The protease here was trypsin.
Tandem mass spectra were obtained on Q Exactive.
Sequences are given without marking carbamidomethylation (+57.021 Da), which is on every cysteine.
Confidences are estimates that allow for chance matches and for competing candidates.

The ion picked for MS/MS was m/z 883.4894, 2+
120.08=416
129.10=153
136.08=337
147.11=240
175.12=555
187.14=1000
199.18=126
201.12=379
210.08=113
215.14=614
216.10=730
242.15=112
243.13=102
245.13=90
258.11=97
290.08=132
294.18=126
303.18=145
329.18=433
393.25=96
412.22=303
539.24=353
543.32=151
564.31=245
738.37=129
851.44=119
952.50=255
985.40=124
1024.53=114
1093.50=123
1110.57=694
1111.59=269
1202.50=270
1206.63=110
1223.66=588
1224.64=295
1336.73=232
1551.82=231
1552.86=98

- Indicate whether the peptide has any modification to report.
  Negative.

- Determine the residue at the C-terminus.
  Lysine, K.

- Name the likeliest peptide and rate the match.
  1) TISQLLSATLTDEVFK - 0.90

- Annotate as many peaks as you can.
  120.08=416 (imm(F))
129.10=153 (y1-H2O+)
136.08=337 (?)
147.11=240 (y1+)
175.12=555 (?)
187.14=1000 (a2+)
199.18=126 (?)
201.12=379 (IS internal)
210.08=113 (?)
215.14=614 (b2+)
216.10=730 (SQ internal)
242.15=112 (QL internal)
243.13=102 (?)
245.13=90 (?)
258.11=97 (?)
290.08=132 (?)
294.18=126 (y2+)
303.18=145 (?)
329.18=433 (ISQ internal)
393.25=96 (y3+)
412.22=303 (b4-H2O+)
539.24=353 (?)
543.32=151 (b5+)
564.31=245 (?)
738.37=129 (y6+)
851.44=119 (y7+)
952.50=255 (y8+)
985.40=124 (?)
1024.53=114 (?)
1093.50=123 (?)
1110.57=694 (y10+)
1111.59=269 (?)
1202.50=270 (?)
1206.63=110 (y11-NH3+)
1223.66=588 (y11+)
1224.64=295 (?)
1336.73=232 (y12+)
1551.82=231 (y14+)
1552.86=98 (?)